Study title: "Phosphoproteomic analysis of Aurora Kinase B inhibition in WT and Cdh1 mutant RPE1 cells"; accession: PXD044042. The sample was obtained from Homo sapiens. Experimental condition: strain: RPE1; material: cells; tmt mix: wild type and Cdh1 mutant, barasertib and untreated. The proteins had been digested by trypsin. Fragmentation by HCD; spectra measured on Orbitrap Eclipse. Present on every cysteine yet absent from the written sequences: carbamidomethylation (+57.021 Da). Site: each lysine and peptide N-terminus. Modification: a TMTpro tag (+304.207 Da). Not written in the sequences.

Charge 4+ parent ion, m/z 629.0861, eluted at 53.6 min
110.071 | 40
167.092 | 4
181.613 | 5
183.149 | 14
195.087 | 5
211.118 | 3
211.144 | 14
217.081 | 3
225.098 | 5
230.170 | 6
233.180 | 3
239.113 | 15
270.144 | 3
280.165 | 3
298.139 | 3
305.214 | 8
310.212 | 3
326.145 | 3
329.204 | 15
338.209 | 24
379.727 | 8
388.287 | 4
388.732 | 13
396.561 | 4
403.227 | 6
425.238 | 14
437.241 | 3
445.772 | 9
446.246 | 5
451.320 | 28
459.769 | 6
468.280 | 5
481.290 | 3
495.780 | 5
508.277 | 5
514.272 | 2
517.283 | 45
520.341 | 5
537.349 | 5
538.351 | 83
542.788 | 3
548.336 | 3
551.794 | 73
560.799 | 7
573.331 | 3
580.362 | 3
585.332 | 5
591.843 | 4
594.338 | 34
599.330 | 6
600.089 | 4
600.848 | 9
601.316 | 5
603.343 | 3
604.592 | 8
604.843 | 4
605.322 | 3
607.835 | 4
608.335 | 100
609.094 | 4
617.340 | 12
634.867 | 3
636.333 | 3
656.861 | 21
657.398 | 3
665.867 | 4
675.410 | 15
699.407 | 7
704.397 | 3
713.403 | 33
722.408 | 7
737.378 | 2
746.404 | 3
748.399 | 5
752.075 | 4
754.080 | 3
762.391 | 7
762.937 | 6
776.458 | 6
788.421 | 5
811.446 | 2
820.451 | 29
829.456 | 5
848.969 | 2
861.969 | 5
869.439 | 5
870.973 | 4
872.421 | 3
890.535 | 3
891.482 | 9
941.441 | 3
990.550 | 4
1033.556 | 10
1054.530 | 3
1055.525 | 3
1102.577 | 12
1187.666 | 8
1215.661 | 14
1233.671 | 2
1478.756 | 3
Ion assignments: 110.071 -> imm H | 183.149 -> int. LP-28 | 211.118 -> int. TH-28 | 211.144 -> int. LP | 217.081 -> int. DT | 225.098 -> int. HS | 239.113 -> int. TH | 305.214 -> cleaved tag | 310.212 -> int. PLV | 326.145 -> int. THS | 329.204 -> y3-18^2 | 338.209 -> y3^2 | 379.727 -> y4-18^2 | 388.732 -> y4^2 | 403.227 -> b4^2 | 425.238 -> int. PLVD | 437.241 -> y5-18^2 | 446.246 -> y5^2 | 451.320 -> y1 | 459.769 -> b5^2 | 495.780 -> y6^2 | 508.277 -> b6-18^2 | 517.283 -> b6^2 | 520.341 -> y2-18 | 538.351 -> y2 | 551.794 -> b7-98^2 | 573.331 -> b2-17 | 591.843 -> y8-18^2 | 600.848 -> y8^2 | 604.592 -> prec-98^4 | 604.843 -> prec-98^4 M+1 | 608.335 -> b8-98^2 | 656.861 -> b9-98^2 | 657.398 -> y3-18 | 675.410 -> y3 | 713.403 -> b10-98^2 | 762.391 -> b10^2 | 762.937 -> b11-98^2 | 776.458 -> y4 | 788.421 -> b4-17 | 820.451 -> b12-98^2 | 869.439 -> b12^2 | 870.973 -> b13-98^2 | 891.482 -> y5 | 990.550 -> y6 | 1033.556 -> b6 | 1102.577 -> b7-98 | 1215.661 -> b8-98
Assignment: RETNLDS[Phospho]LPLVDTHSK
Estimated probability: 99%
Modified residues: phosphorylation on S7
Chemical formula: C93[13C]14H180N25[15N]4O37P
Bonds covered: 10 of 15
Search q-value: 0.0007
Organism: Homo sapiens
Precursor neutral mass: 2512.315 Da
Order not fixed by the main ion series: R1-N4, S7-L8, P9-L10